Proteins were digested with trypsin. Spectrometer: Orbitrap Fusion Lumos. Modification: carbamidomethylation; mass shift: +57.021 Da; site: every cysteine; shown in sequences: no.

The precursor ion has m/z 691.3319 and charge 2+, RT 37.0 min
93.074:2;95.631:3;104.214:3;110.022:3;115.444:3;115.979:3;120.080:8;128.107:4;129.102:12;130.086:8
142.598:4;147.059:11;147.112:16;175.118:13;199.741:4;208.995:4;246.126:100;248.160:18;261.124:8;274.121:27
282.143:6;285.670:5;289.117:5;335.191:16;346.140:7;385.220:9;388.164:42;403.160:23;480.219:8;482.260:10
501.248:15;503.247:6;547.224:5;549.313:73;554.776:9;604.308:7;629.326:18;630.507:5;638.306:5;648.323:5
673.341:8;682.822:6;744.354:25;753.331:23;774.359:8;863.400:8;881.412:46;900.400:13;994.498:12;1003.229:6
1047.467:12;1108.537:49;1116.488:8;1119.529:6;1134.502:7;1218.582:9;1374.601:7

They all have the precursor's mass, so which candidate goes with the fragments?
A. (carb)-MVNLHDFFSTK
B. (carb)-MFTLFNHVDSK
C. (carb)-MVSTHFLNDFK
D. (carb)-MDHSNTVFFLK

It's A: (carb)-MVNLHDFFSTK.

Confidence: 90%
Peak identities: {"immonium F": 120.08, "y1-H2O+": 129.10, "y1-NH3+": 130.09, "a1+": 147.06, "y1+": 147.11, "a2+": 246.13, "y2+": 248.16, "b2+": 274.12, "y3+": 335.19, "b3+": 388.16, "internal NLHD": 480.22, "y4+": 482.26, "b4+": 501.25, "y9++": 554.78, "y10++": 604.31, "y5+": 629.33, "b5+": 638.31, "prec-NH3++": 682.82, "y6+": 744.35, "b6+": 753.33, "y7-H2O+": 863.40, "y7+": 881.41, "b7+": 900.40, "y8+": 994.50, "b8+": 1047.47, "y9+": 1108.54, "b9-H2O+": 1116.49, "b9+": 1134.50}